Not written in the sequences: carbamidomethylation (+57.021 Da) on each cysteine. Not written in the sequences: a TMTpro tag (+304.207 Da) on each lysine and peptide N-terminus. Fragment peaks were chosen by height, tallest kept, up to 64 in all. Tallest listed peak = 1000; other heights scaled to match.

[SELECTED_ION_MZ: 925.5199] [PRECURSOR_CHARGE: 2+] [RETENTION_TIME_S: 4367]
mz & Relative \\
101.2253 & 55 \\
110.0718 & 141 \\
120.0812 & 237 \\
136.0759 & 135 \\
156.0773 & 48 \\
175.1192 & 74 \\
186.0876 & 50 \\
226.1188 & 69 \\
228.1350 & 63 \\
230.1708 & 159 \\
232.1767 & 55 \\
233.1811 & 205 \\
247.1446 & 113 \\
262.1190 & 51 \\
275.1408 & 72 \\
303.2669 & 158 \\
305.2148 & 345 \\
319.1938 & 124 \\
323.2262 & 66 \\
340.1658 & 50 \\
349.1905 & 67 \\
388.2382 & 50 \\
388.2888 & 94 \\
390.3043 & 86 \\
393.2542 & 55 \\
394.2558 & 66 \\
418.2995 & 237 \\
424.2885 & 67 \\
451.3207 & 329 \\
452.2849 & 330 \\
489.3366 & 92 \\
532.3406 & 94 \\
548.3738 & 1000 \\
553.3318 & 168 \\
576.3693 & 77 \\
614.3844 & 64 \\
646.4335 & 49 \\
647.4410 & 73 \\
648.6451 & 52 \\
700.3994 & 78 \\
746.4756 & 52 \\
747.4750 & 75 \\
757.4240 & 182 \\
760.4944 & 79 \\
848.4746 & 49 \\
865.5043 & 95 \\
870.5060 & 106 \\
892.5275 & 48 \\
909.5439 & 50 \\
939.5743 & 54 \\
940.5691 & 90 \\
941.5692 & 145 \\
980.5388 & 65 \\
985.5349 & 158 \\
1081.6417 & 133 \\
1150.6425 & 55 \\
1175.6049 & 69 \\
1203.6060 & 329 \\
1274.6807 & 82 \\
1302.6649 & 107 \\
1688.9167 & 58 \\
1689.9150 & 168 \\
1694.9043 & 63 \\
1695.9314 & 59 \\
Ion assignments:
| m/z | ion |
|---|---|
| 451.3207 | y1 |
| 548.3738 | y2 |
| 647.4410 | y3 |
| 865.5043 | y4 |
| 980.5388 | y5 |
| 1150.6425 | y7 |
| 452.2849 | b1 |
| 553.3318 | b2 |
| 700.3994 | b3 |
| 757.4240 | b4 |
| 870.5060 | b5 |
| 985.5349 | b6 |
| 1203.6060 | b7 |
| 1302.6649 | b8 |
| 848.4746 | y4-NH3 |
| 424.2885 | a1 |
| 1175.6049 | a7 |
| 1274.6807 | a8 |
| 120.0812 | imm(F) |
| 305.2148 | whole tag |
Best hit: FTFGLDW(diox)VPK
Probability correct: 0.90
PTMs: dioxidation on W7 | Chemical formula: C77[13C]14H134N14[15N]4O22 | Mass error: -1.0 ppm | Share of listed intensity explained: 51% | Bond coverage: 9 of 9 | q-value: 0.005 | Precursor neutral mass: 1849.025 Da | Order not fixed by the main ion series: none

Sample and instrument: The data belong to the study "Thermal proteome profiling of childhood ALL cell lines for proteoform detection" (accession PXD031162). Species sampled: Homo sapiens. The sample: material: cells; health: childhood B cell precursor acute lymphoblastic leukemia; extract: soluble protein after heat treatment; fraction: 55. The enzyme used for digestion was trypsin. Spectra were acquired by HCD fragmentation; the instrument was Q Exactive HF.